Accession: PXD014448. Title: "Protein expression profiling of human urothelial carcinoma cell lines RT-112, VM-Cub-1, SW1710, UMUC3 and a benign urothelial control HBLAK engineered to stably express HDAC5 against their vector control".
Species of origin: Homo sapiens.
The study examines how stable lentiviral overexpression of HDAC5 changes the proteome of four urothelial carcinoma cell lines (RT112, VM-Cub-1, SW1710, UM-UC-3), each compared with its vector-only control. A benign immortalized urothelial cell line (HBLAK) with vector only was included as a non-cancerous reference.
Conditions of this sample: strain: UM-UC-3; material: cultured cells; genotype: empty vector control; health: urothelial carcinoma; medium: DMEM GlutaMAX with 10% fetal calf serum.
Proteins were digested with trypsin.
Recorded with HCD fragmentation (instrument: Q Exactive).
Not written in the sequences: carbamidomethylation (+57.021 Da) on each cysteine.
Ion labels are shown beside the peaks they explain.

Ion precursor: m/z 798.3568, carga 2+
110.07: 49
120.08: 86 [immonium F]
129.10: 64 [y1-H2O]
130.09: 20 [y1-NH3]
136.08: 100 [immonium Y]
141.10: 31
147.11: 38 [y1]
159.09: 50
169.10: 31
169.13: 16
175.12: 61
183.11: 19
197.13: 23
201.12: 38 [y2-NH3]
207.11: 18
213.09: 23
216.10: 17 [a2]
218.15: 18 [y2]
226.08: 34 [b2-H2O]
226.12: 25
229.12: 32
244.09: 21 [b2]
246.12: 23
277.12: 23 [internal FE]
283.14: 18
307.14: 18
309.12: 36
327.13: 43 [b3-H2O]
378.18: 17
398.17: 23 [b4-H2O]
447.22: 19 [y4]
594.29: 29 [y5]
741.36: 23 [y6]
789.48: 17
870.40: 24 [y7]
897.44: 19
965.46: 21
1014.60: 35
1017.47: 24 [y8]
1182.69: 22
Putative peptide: ENTAYFEFFNDAK [almost certain, 99%]
Modifications: none; Formula: C74H98N16O24; Precursor mass error: +3.2 ppm; Share of listed intensity explained: 52%; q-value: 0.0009; Protein: Dystonin (DST, Q03001); Species: Homo sapiens; Order taken from the database: E1-N2, T3-Y5, N10-D11